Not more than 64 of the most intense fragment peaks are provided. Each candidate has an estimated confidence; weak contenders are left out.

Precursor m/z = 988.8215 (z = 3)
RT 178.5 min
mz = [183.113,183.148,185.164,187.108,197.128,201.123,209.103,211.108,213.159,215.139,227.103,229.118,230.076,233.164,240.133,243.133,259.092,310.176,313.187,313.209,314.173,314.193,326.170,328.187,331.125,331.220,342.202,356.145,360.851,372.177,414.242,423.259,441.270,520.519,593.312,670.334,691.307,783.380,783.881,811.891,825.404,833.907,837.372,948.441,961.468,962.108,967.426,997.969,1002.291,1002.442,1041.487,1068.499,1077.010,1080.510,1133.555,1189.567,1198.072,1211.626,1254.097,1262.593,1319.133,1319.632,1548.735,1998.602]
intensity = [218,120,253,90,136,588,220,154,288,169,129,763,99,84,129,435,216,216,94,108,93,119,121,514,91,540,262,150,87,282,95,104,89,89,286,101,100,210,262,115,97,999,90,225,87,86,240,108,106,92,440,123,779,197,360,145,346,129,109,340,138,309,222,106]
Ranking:
* EVVLEEIASVNDTPEELIFEDFDRR 99%
PTMs: none
Chemical formula: C130H202N32O47
Monoisotopic mass: 2963.4400 Da
Matched intensity: 82%
Bond coverage: 14 of 24
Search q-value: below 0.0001
Protein match: Peptidase, M16 family (CT1932, Q8KB59)
Observed mass: 2963.443 Da
Stretches of unproven order: E1-V2, N11-D12, P14-E15, E16-D21, F22-D23
Marked peaks: internal-VL-CO = 185.16, internal-SV = 187.11, a2 = 201.12, b2-H2O = 211.11, internal-VL = 213.16, internal-LE-CO = 215.14, internal-PE = 227.10, b2 = 229.12, internal-ND = 230.08, internal-LE = 243.13, internal-EE = 259.09, b3-H2O = 310.18, y2-H2O = 313.21, internal-EIA = 314.17, y2-NH3 = 314.19, b3 = 328.19, internal-NDT = 331.13, y2 = 331.22, internal-VLE = 342.20, internal-PEE = 356.15, internal-LEE = 372.18, b4-H2O = 423.26, b4 = 441.27, y4 = 593.31, y10^2 = 670.33, y12^2 = 783.38, y12^2 M+1 = 783.88, y13^2 = 833.91, y15^2 = 948.44, y7-NH3 = 967.43, y16^2 = 997.97, y17^2 = 1041.49, y18-NH3^2 = 1068.50, y18^2 = 1077.01, y8-NH3 = 1080.51, y19^2 = 1133.56, y20-NH3^2 = 1189.57, y20^2 = 1198.07, y21^2 = 1262.59, y22^2 = 1319.13, y22^2 M+1 = 1319.63, y12-NH3 = 1548.74

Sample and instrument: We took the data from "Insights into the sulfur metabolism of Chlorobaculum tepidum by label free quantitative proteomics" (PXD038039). Species sampled: Chlorobaculum tepidum TLS. Conditions of this sample: material: whole cell lysate; time: 20 hours post incubation. The peptides result from digestion with trypsin. Peptides were fragmented with HCD.